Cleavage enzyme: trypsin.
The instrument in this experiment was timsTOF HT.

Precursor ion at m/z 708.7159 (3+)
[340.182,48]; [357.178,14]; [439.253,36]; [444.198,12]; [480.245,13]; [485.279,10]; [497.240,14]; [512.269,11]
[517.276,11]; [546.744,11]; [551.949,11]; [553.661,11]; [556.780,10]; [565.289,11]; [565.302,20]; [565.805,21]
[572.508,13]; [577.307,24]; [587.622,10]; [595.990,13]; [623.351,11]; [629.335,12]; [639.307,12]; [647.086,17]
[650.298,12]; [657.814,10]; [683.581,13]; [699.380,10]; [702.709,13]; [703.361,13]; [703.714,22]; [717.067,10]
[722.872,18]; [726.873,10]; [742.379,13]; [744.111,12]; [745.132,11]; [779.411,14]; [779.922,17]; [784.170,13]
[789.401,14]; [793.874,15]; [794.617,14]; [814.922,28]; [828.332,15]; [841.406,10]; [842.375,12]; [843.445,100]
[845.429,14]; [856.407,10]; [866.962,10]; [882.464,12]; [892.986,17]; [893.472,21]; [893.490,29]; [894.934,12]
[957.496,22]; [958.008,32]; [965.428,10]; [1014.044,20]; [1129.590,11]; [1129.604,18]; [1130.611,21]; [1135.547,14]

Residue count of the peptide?
Residues: 19.

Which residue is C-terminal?
That is lysine (K).

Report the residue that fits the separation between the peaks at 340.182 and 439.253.
The gap equals 99.071 and corresponds to valine (V), which has a residue mass of 99.068.

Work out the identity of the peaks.
y9 (1129.604) | y9^2 (565.302) | y12^2 +SDI (722.872) | y13^2 +I (779.411) | y14^2 +A (814.922) | y15^2 +G (843.445) | y16^2 +V (892.986) | y17^2 +E (957.496) | y18^2 +L (1014.044) | b3 +PLE (340.182) | b4 +V (439.253) | b9 (882.464) | y9-NH3^2 (556.780) | parent-H2O^3 (702.709) | QDI internal (357.178) | y9^2 M+1 (565.805) | y16^2 M+1 (893.490) | y9 M+1 (1130.611)

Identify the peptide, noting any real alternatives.
PLEVGAISDIPHTQDIYKK (almost certain)

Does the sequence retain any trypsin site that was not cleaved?
No cut occurred after K18, so the count is 1.

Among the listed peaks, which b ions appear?
b3, b4 and b9.